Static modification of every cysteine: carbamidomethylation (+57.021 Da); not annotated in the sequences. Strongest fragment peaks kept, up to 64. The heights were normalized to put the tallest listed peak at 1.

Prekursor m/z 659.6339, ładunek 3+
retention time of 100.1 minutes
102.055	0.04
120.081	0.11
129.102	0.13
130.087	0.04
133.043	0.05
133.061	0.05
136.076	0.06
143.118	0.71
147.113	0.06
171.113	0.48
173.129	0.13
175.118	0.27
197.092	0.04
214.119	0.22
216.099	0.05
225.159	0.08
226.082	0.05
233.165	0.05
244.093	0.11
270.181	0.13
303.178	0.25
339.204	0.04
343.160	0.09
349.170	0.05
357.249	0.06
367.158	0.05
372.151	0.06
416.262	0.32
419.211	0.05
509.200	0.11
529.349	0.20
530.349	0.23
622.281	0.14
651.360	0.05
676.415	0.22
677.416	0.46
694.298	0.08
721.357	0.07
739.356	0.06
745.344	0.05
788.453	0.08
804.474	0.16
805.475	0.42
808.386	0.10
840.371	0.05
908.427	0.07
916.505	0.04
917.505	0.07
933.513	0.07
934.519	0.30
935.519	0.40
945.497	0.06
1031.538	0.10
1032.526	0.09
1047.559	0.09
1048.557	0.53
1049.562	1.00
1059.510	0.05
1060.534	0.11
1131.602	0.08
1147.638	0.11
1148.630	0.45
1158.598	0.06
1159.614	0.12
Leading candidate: SLPSVETLGCTSVICSDK with an aluminium ion in place of three protons (+23.958 Da); the site is not settled (toss-up)
Precursor neutral mass: 1975.880 Da
Annotated peaks:
622.281,y(5)
173.129,a(2)
129.102,y(1)-H2O
270.181,a(3)
509.200,y(4)
808.386,y(7)
721.357,y(6)
908.427,b(9)
147.113,y(1)
133.043,immonium C(cam)
349.170,y(3)
840.371,y(15)++
130.087,y(1)-NH3

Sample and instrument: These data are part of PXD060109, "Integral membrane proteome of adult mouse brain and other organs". Organism of origin: Mus musculus. The sample: genotype: wild type; material: heart; extract: integral membrane fraction (carbonate-extracted); time: adult. The digesting enzyme was trypsin.